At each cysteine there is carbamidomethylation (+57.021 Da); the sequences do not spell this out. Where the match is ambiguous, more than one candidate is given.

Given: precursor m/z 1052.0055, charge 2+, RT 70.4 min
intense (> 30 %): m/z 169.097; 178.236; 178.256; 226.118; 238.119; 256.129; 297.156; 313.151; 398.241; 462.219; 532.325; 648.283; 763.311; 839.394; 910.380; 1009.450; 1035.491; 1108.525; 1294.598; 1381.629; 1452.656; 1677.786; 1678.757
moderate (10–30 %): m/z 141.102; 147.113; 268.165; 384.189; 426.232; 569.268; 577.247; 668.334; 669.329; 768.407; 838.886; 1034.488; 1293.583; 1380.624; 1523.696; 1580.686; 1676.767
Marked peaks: 141.102 internal PA-CO, 147.113 y1, 169.097 internal PA, 226.118 internal PGA, 238.119 internal PAS-H2O, 256.129 internal PAS, 268.165 b3, 297.156 internal PGAA, 313.151 internal ASPG, 384.189 internal PGAAS, 398.241 a5, 426.232 b5, 462.219 y4, 577.247 y5, 648.283 y6, 763.311 y7, 839.394 y17++, 910.380 y8, 1009.450 y9, 1108.525 y10, 1294.598 y12, 1381.629 y13, 1452.656 y14, 1523.696 y15, 1580.686 y16, 1677.786 y17
Candidates: {"GLPASPGAASGQ(deam)VVFDADDAEK": 0.80}
Precursor neutral mass: 2101.996 Da

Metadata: Species sampled: Moorella thermoacetica ATCC 39073. Recorded for this sample: strain: ATCC 39073. Enzyme: trypsin. Spectra were acquired by HCD fragmentation; the instrument was Orbitrap Fusion Lumos.